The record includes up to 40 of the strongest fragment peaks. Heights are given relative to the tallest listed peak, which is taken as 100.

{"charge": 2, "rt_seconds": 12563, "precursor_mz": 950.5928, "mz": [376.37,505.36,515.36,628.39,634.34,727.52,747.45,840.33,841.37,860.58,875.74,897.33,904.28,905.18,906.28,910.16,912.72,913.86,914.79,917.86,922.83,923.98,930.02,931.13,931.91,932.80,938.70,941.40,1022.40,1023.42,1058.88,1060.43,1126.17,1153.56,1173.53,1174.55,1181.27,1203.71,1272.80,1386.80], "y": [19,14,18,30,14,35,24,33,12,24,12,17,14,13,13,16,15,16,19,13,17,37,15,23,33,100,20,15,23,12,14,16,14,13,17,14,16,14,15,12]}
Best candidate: (+229.16)-DVALVLTVLLEEK(+229.16)
Match confidence: secure
Alternatives: none
Modified residues: a TMT 6/10/11-plex tag on the N-terminus and a TMT 6/10/11-plex tag on K13
Chemical formula: C82[13C]8H156N16[15N]2O25
Monoisotopic mass: 1899.1698 Da
Share of listed intensity explained: 37%
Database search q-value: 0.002
Protein match: Torsin-1A-interacting protein 1 (Tor1aip1, Q921T2)
Position in protein: 517-529
Species: Mus musculus
Residues the ladder does not order: D1-A3, T7-V8
What each peak is: y1 = 376.37 | y2 = 505.36 | b3 = 515.36 | b4 = 628.39 | y3 = 634.34 | b5 = 727.52 | y4 = 747.45 | b6 = 840.33 | b6 isotope = 841.37 | y5 = 860.58 | y7 = 1060.43 | b9 = 1153.56 | y8 = 1173.53 | y8 isotope = 1174.55 | y9 = 1272.80

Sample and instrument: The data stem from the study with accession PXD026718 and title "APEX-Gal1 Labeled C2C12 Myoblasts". The sample material stems from Mus musculus. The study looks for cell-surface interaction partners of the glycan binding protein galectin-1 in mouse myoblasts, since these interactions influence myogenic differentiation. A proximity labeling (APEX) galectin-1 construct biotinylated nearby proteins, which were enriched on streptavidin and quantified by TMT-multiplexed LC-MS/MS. Experimental condition: strain: C2C12; material: myoblast cells; treatment: APEX-galectin-1 proximity labeling; extract: streptavidin enrichment of biotinylated proteins. Enzymatic digestion was performed using trypsin. Spectra from Orbitrap Fusion, fragmentation method CID. Fragments were measured at unit resolution, so match them within 0.5 m/z.